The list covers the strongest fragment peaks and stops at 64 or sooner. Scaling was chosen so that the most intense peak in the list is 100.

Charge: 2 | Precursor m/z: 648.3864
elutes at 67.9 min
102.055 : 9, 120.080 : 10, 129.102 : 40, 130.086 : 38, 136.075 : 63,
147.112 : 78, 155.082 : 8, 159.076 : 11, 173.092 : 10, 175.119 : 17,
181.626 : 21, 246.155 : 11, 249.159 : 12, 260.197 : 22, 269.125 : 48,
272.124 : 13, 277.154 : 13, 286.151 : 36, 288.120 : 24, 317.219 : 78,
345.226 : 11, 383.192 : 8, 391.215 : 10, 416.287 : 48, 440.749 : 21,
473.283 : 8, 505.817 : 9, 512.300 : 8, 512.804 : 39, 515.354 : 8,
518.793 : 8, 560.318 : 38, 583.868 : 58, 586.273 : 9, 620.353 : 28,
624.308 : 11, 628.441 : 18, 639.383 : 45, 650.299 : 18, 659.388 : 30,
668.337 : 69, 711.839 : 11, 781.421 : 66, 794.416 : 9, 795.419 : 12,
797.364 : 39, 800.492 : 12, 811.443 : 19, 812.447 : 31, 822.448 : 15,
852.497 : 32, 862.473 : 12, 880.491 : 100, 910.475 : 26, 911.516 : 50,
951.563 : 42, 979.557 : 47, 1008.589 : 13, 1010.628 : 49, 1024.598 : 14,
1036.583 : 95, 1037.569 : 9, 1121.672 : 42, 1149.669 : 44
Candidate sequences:
- ERPIGDLVVGLK	99%
Modified residues: none
Chemical formula: C58H102N16O17
Theoretical neutral mass: 1294.7609 Da
Measured neutral mass: 1294.758 Da
Order taken from the database: P3-I4, G5-D6
Peak annotations: 102.055: a1, 129.102: y1-H2O, 130.086: y1-NH3, 147.112: y1, 260.197: y2, 269.125: b2-NH3, 286.151: b2, 317.219: y3, 383.192: PIGD internal, 391.215: b7++, 416.287: y4, 440.749: b8++, 505.817: y10++, 515.354: y5, 518.793: b10++, 583.868: y11++, 628.441: y6, 639.383: prec-H2O++, 668.337: b6, 781.421: b7, 800.492: y8, 852.497: a8, 862.473: b8-H2O, 880.491: b8, 951.563: a9, 979.557: b9, 1008.589: a10, 1010.628: y10, 1036.583: b10, 1121.672: a11, 1149.669: b11

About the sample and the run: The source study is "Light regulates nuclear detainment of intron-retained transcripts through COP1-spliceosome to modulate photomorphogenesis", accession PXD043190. The sample was taken from Arabidopsis thaliana. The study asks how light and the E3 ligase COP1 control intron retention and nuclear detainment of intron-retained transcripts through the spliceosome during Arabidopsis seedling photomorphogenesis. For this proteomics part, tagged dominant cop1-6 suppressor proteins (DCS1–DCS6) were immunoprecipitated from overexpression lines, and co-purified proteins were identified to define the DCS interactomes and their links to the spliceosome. Recorded for this sample: genotype: DCS3 overexpression (HA tag); treatment: immunoprecipitation bait DCS3 (HA tag). Digestion: trypsin. Data were collected with HCD fragmentation on Orbitrap Fusion.